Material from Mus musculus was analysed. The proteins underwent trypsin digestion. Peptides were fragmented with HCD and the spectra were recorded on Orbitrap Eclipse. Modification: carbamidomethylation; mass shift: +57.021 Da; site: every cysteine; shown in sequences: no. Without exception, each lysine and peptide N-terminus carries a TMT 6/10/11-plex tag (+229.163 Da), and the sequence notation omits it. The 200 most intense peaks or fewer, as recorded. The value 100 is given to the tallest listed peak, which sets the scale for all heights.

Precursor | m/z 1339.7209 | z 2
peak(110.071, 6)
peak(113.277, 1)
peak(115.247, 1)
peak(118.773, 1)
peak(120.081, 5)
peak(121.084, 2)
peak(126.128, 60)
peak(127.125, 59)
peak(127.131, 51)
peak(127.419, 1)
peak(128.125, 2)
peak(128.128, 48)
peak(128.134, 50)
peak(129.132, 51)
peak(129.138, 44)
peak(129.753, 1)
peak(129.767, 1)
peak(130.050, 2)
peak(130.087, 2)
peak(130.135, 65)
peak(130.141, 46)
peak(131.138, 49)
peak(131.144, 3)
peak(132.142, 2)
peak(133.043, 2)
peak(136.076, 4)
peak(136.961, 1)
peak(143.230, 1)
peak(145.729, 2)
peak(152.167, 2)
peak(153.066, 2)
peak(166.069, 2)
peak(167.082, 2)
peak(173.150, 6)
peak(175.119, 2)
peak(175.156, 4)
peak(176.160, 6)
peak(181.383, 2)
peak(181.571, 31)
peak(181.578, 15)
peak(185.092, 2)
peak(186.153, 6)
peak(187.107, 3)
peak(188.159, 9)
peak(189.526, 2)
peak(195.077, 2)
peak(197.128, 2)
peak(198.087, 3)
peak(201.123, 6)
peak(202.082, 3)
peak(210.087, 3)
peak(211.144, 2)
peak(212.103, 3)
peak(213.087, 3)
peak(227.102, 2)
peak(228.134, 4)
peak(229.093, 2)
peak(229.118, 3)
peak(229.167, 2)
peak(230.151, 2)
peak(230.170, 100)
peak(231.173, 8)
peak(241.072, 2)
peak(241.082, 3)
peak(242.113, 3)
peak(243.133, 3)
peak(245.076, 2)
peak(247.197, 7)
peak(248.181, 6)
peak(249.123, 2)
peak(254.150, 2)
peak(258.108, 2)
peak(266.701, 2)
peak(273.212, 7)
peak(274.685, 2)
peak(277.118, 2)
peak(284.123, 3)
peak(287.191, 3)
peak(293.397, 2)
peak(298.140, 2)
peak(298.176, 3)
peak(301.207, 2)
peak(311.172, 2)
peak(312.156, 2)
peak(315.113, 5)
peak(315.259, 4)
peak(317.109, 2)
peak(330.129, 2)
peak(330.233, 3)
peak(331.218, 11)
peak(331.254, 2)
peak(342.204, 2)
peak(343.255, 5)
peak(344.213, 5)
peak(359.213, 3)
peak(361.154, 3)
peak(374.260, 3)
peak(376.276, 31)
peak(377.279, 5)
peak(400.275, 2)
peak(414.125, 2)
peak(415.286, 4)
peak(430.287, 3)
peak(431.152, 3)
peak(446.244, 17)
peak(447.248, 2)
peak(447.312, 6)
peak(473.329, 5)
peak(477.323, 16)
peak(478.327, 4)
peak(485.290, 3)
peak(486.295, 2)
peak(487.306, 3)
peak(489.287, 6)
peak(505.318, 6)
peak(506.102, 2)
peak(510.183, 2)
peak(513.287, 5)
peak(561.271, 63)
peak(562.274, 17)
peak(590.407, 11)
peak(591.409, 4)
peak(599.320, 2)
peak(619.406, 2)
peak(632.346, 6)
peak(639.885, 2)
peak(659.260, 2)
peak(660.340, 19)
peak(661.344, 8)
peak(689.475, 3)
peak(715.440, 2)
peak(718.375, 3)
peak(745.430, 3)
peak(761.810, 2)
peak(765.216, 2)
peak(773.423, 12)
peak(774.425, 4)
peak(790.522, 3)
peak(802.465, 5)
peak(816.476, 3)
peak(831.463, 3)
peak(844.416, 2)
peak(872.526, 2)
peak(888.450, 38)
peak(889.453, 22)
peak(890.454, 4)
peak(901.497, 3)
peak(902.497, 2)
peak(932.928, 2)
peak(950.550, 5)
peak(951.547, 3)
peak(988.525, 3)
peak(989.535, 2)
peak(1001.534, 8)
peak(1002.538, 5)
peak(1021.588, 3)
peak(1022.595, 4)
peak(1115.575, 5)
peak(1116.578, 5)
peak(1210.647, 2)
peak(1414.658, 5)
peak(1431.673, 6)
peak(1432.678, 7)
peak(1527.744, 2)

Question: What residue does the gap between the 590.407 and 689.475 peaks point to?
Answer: Observed difference: 99.068. Matching residue: valine (V). Residue mass: 99.068.

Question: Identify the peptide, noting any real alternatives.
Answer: {"TDDVLDLNNSDLIACTVITK": 0.99}

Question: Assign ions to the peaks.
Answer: 126.128 reporter, 127.125 reporter, 127.131 reporter, 128.125 reporter, 128.128 reporter, 128.134 reporter, 129.132 reporter, 129.138 reporter, 130.135 reporter, 130.141 reporter, 131.138 reporter, 131.144 reporter, 132.142 reporter isotope, 133.043 immonium C(cam), 230.170 cleaved tag, 231.173 cleaved tag isotope, 317.109 internal-NSD, 330.129 internal-DDV, 331.218 b1, 342.204 internal-LDL, 361.154 internal-CTV, 376.276 y1, 377.279 y1 isotope, 431.152 internal-NNSD, 446.244 b2, 447.248 b2 isotope, 477.323 y2, 478.327 y2 isotope, 561.271 b3, 562.274 b3 isotope, 590.407 y3, 591.409 y3 isotope, 632.346 a4, 660.340 b4, 661.344 b4 isotope, 689.475 y4, 745.430 a5, 773.423 b5, 774.425 b5 isotope, 790.522 y5, 888.450 b6, 889.453 b6 isotope, 890.454 b6 2nd isotope, 950.550 y6, 951.547 y6 isotope, 1001.534 b7, 1002.538 b7 isotope, 1021.588 y7, 1115.575 b8, 1116.578 b8 isotope, 1414.658 b11-NH3, 1431.673 b11, 1432.678 b11 isotope, 1527.744 b12-NH3

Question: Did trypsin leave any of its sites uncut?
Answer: No, none.

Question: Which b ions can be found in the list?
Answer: b1, b2, b3, b4, b5, b6, b7, b8 and b11.